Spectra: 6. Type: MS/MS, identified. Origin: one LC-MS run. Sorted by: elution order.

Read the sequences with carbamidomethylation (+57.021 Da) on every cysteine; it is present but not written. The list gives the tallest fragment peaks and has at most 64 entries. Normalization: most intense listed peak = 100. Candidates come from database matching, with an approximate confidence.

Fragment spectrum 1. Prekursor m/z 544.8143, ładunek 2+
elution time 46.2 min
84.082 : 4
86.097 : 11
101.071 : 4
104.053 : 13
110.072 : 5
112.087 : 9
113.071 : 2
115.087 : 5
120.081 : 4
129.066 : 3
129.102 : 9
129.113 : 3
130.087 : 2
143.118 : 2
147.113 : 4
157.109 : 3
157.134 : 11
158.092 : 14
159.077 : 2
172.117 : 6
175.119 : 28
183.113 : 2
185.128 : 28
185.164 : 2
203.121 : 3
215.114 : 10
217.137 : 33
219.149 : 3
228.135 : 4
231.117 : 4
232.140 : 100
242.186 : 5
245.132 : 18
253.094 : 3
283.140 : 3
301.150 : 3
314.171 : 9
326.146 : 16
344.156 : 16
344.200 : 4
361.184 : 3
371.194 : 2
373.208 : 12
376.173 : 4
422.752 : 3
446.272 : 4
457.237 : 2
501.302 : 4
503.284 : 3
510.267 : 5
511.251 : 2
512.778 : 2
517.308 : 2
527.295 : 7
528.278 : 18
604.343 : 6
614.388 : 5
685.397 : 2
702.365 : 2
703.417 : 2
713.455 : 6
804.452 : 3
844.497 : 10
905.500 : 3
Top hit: MLMVLKPEK
Est. probability: 99%
Fragment ions: a2 217.137 | b2 245.132 | Imm-M 104.053 | y3 373.208 | Imm-L/I 86.097 | y7 844.497 | y1-18 129.102 | y6 713.455 | y5 614.388 | y4 501.302 | internal LMV 344.200 | Imm-K-17 84.082 | y1 147.113 | b3 376.173 | y7^2+ 422.752 | y1-17 130.087
Looks chimeric with: GAVFVDHTTVSAAVTR (3+, m/z 544.29): b2 129.066 | y1 175.119 | b3 228.135 | y4 446.272 | y5 517.308 | y6 604.343 | y9 905.500

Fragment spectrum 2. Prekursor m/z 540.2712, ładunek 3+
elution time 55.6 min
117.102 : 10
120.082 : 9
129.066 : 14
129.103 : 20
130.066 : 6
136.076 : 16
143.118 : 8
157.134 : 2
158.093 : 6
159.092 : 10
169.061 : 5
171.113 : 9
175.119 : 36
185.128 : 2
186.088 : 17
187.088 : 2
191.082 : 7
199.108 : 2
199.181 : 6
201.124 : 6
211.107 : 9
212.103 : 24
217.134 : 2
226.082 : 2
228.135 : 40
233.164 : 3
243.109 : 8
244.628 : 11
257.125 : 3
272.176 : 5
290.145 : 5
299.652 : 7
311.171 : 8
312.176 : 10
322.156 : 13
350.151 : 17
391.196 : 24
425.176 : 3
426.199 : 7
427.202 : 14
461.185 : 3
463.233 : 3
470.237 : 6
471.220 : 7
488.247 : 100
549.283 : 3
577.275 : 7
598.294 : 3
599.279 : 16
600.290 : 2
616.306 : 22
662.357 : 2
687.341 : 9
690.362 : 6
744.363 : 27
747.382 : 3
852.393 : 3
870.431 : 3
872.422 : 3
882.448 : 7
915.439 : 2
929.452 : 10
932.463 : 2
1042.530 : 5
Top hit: VQYWLGQGAQPTDR
Est. probability: 99%
Fragment ions: y4 488.247 | b2 228.135 | y1 175.119 | y7 744.363 | b3 391.196 | y5 616.306 | internal GQ 186.088 | internal YW 350.151 | Imm-Y 136.076 | y5-17 599.279 | internal GA 129.066 | internal YW-28 322.156 | y4^2+ 244.628 | Imm-W 159.092 | y9 929.452 | internal LG 171.113 | y6 687.341 | b2-17 211.107 | internal GQG 243.109 | internal LG-28 143.118 | y5-18^2+ 299.652 | y4-17 471.220 | b4 577.275 | b5 690.362 | y1-17 158.093 | y4-18 470.237 | y10 1042.530 | y2 290.145 | internal YWL 463.233 | a4 549.283 | internal QGA 257.125 | b6 747.382 | y5-18 598.294 | y8 872.422 | b8-17 915.439 | internal PT 199.108 | b8 932.463

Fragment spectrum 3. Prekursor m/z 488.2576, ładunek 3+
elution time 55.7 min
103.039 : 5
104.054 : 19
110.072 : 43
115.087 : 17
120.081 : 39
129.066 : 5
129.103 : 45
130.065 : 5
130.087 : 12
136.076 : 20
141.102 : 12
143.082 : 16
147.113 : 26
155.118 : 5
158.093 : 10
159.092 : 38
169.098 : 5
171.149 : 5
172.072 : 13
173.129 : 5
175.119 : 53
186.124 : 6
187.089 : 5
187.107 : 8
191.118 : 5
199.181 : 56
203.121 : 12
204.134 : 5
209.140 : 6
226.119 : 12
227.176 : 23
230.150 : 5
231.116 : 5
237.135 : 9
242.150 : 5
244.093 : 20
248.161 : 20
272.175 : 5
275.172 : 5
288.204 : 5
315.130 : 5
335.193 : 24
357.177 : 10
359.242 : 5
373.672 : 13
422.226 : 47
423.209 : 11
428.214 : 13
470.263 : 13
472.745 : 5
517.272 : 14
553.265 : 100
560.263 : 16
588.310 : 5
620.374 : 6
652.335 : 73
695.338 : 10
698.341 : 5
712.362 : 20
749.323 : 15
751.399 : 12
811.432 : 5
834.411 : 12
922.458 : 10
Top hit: LLGDAAGNVVMSSTK
Est. probability: 99%
Fragment ions: y5 553.265 | y6 652.335 | a2 199.181 | y4 422.226 | y1-18 129.103 | y1 147.113 | y3 335.193 | b2 227.176 | b8 712.362 | y2 248.161 | internal GDA 244.093 | Imm-M 104.054 | internal AA-28 115.087 | internal AA 143.082 | internal GN 172.072 | b5 470.263 | y7 751.399 | y1-17 130.087 | internal VM-28 203.121 | b8-17 695.338 | internal LGDA 357.177 | internal AG 129.066 | y2-18 230.150 | internal GDAA 315.130 | b9 811.432 | internal VM 231.116

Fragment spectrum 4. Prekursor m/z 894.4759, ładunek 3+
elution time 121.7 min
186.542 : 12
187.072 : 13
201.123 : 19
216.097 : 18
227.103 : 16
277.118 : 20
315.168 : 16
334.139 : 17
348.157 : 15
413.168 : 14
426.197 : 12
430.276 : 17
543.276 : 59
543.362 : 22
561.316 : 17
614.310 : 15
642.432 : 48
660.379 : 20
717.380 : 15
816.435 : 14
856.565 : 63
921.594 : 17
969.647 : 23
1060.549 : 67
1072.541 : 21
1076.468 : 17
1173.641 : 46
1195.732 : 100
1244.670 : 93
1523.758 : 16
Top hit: DAFEAGEKPMPAQNPELTLVLALAR
Est. probability: 90%
Fragment ions: y11 1195.732 | y8 856.565 | y6 642.432 | y9 969.647 | y5 543.362 | b10 1076.468 | y4 430.276 | b3 334.139 | internal GEK 315.168 | internal AFE 348.157 | b2 187.072

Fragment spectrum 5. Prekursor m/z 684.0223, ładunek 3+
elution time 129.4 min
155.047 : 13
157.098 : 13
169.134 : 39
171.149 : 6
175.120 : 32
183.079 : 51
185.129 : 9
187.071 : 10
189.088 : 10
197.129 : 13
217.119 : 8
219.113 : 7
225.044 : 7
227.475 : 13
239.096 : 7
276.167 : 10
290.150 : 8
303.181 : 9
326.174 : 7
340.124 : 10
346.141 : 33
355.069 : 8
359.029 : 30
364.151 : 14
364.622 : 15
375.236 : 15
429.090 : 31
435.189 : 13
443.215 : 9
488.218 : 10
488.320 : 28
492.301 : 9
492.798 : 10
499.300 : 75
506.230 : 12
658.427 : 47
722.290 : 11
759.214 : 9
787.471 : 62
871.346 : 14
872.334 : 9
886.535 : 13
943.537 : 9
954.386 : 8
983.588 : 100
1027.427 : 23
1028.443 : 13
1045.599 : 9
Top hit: DTFAAFGEDLPVEGLLVTR
Est. probability: 99%
Fragment ions: y9 983.588 | y7 787.471 | y6 658.427 | internal PV-28 169.134 | b3-18 346.141 | y1 175.120 | y4 488.320 | y3 375.236 | b3 364.151 | internal PV 197.129 | b4 435.189 | y8 886.535 | b5 506.230 | y2 276.167 | a2 189.088 | y9^2+ iso1 492.798 | b5-18 488.218 | internal GE 187.071 | y9^2+ 492.301 | b9 954.386 | internal FAA 290.150 | internal FA 219.113 | internal DLP 326.174

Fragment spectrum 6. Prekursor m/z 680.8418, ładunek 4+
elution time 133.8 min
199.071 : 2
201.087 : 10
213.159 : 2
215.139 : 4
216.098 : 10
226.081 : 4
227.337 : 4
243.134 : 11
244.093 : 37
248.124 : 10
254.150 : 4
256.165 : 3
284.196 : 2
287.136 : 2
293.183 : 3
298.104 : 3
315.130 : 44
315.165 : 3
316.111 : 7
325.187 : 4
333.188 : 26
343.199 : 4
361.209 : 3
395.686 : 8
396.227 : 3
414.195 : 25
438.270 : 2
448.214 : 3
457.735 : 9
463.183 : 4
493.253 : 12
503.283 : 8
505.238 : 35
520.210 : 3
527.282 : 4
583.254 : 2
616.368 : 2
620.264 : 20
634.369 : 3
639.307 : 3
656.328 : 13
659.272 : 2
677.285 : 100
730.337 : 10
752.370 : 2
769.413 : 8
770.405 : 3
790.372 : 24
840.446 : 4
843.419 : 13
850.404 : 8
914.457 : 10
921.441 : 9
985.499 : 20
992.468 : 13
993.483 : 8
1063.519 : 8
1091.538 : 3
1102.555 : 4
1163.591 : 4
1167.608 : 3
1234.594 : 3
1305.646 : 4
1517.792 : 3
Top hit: NEAVIEIAGDDAVAHIAAAVLGDGDTGR
Est. probability: 99%
Fragment ions: y7 677.285 | b3 315.130 | b2 244.093 | y5 505.238 | y3 333.188 | b4 414.195 | y8 790.372 | y6 620.264 | b6 656.328 | internal IE 243.134 | internal EA 201.087 | a2 216.098 | b7 769.413 | y8^2+ 395.686 | y12 1102.555 | b5 527.282 | internal IE-28 215.139 | b8 840.446 | b2-18 226.081 | internal IAA 256.165 | b3-17 298.104 | b6-17 639.307 | y4 448.214 | internal VI 213.159 | internal AVI 284.196 | a3 287.136 | y7-18 659.272

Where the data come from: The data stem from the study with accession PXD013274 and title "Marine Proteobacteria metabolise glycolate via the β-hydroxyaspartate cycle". The biological source of the sample is Paracoccus denitrificans PD1222. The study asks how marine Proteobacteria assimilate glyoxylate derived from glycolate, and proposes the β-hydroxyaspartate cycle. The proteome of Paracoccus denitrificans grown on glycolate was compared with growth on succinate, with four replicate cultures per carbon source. Experimental condition: strain: PD1222; material: cells; time: mid-exponential phase; extract: SDS lysate, tryptic peptides (SP3). Protein cleavage by trypsin. MS instrument: Q Exactive.